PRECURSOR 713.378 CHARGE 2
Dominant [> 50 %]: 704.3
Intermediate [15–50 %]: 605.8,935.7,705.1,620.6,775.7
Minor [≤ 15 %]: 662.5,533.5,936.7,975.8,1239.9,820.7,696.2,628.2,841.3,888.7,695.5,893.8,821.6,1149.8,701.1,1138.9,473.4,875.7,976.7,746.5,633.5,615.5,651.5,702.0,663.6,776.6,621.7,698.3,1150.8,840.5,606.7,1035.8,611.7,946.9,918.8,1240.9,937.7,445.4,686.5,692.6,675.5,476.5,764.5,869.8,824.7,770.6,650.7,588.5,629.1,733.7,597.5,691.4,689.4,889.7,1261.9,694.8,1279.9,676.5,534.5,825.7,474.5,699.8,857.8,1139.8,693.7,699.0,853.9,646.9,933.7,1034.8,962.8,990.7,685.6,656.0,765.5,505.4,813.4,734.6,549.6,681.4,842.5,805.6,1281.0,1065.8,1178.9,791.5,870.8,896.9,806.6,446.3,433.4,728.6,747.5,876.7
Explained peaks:
b4-H2O: 433.4
y4: 476.5
y5: 533.5
y5 iso1: 534.5
y11++: 620.6
b6-H2O: 633.5
b6: 651.5
y6: 662.5
y6 iso1: 663.6
prec-H2O++: 704.3
y7: 775.7
y7 iso1: 776.6
b8-H2O: 875.7
b8-H2O iso1: 876.7
y8: 888.7
y8 iso1: 889.7
b8: 893.8
y9: 975.8
y9 iso1: 976.7
b10: 1065.8
y10: 1138.9
y10 iso1: 1139.8
b11: 1178.9
y11: 1239.9
y11 iso1: 1240.9
b12-H2O: 1261.9
b12: 1279.9
b12 iso1: 1281.0
Rank 1: SVTYSLIEGDLTK
Estimated confidence: 0.99
PTMs: none; Formula: C63H104N14O23; Calculated mass: 1424.7399 Da; From protein: Bet v I/Major latex protein domain-containing protein (SELMODRAFT_18100, D8T4D4); Protein positions: 68-80; Taxon: Selaginella moellendorffii; Residues the ladder does not order: S1-V2

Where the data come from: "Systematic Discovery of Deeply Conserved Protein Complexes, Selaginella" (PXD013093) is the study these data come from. The sample was prepared from Selaginella moellendorffii. Recorded for this sample: run type: fraction series; material: green tissue; extract: native protein extract, size exclusion chromatography; fraction: SEC fraction 23. Enzymatic digestion was performed using trypsin. Spectrometer: Orbitrap Fusion Lumos. MS2 resolution: low (0.5 m/z tolerance).